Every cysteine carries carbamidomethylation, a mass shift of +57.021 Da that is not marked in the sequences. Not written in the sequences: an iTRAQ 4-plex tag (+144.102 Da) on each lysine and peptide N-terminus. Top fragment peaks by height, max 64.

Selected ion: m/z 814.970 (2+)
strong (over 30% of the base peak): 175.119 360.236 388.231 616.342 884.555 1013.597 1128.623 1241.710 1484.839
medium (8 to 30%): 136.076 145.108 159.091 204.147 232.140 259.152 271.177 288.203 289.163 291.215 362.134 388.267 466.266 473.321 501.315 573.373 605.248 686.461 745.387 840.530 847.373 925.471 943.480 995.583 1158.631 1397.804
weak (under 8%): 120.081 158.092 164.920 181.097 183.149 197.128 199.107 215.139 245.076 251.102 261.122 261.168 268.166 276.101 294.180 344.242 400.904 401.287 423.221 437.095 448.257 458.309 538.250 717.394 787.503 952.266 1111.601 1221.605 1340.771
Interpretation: SGVLDEPTIATILR (confident)
Mods: only the fixed ones
Molecular formula: C69[13C]3H125N18[15N]O23
Monoisotopic mass: 1627.9267 Da
Bond coverage: 12 of 13
Precursor neutral mass: 1627.925 Da
Ion assignments:
388.231  b3
884.555  y8
360.236  a3
1013.597  y9
616.342  b5
175.119  y1
1128.623  y10
1241.710  y11
289.163  b2
745.387  b6
501.315  b4
145.108  tag ion
232.140  b1
995.583  y9-H2O
1397.804  y13
204.147  a1
288.203  y2
943.480  b8
271.177  y2-NH3
473.321  a4
925.471  b8-H2O
573.373  y5
686.461  y6
181.097  internal-PT-H2O
199.107  internal-PT
215.139  internal-TI
787.503  y7
401.287  y3
717.394  a6
1340.771  y12
197.128  internal-TI-H2O
1111.601  y10-NH3
158.092  y1-NH3
245.076  internal-DE
261.168  a2

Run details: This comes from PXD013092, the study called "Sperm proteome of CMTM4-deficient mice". Organism: Mus musculus. Sample conditions: material: sperm; itraq mix: Cmtm4 knockout and wild type. Digestion: trypsin. What were the spectra measured on? Q Exactive.